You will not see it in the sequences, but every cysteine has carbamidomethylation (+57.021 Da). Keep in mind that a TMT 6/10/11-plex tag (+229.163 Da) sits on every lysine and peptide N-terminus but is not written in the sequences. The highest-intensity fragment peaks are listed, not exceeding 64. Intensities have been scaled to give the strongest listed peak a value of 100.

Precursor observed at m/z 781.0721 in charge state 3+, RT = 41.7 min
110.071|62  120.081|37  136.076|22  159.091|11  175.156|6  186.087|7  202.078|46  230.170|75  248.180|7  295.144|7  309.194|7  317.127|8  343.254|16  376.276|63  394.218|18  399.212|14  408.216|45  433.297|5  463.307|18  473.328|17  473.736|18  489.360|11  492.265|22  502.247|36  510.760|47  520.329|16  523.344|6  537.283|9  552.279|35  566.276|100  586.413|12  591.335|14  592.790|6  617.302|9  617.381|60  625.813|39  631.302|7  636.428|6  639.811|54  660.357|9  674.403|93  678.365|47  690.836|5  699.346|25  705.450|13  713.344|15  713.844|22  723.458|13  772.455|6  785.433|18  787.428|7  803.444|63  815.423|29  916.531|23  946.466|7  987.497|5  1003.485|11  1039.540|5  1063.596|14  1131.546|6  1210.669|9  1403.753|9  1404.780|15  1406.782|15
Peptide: FDVSHMGQFFIEGPGSK, 99%
PTMs: only the fixed ones
Mass error: -1.4 ppm
Matched intensity: 70%
Bond coverage: 15 of 16
Source protein: Aminomethyltransferase (gcvT, A0A0N0IXK9)
Position in protein: 46-62
Precursor neutral mass: 2340.194 Da
Residues the ladder does not order: F1-D2
Peaks accounted for: 110.071 is imm H; 120.081 is imm F; 186.087 is internal GQ; 230.170 is tag ion; 295.144 is internal FF; 309.194 is y4(2+); 317.127 is internal MGQ; 376.276 is y1; 399.212 is b5-H2O(2+); 408.216 is b5(2+); 463.307 is y2; 473.736 is b6(2+); 492.265 is b2; 502.247 is b7(2+); 520.329 is y3; 566.276 is b8(2+); 591.335 is b3; 617.381 is y4; 631.302 is b9-NH3(2+); 639.811 is b9(2+); 660.357 is b4-H2O; 674.403 is y5; 678.365 is b4; 713.344 is b10(2+); 713.844 is b10(2+) 13C; 785.433 is y6-H2O; 787.428 is a5; 803.444 is y6; 815.423 is b5; 916.531 is y7; 946.466 is b6; 1003.485 is b7; 1063.596 is y8; 1131.546 is b8; 1210.669 is y9

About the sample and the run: Species of origin: Chryseobacterium sp. P567. Sample conditions: strain: WX1; material: cells; time: 24 h; medium: doxycycline degradation medium. Digestion protease: trypsin. Acquisition details: instrument Orbitrap Exploris 480, fragmentation HCD.